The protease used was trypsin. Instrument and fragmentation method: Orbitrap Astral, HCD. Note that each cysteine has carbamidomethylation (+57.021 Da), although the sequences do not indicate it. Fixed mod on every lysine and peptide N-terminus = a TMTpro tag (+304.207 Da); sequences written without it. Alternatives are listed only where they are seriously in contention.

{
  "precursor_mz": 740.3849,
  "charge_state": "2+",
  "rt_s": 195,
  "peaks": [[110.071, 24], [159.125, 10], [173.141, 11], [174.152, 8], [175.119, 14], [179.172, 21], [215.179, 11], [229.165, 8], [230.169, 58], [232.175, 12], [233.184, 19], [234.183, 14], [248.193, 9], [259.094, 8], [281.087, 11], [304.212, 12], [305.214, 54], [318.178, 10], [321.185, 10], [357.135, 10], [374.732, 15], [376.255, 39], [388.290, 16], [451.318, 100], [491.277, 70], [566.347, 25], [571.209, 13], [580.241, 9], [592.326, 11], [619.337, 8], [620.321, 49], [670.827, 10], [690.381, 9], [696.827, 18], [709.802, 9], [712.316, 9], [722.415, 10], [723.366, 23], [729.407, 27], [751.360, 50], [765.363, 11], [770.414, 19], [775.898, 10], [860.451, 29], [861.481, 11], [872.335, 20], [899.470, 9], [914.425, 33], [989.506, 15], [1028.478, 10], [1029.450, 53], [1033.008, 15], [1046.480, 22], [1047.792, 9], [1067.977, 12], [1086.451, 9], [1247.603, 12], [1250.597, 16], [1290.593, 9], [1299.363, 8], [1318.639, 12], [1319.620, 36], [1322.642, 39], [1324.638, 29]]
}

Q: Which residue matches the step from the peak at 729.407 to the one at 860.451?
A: The interval measures 131.044 and matches methionine (M), residue mass 131.040.

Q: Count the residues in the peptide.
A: The peptide is 7 residues long.

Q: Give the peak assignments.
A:
y1 +K 451.318
y2 +D 566.347
y3 +Y 729.407
y4 +M 860.451
b1 +A 376.255
b2 +D 491.277
b3 +E 620.321
b4 +M 751.360
b5 +Y 914.425
b6 +D 1029.450
a3 592.326
a4 723.366
cleaved tag 305.214

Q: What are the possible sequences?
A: ADEMYDK
Est. probability: 0.99

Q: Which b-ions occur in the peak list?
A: b1, b2, b3, b4, b5 and b6.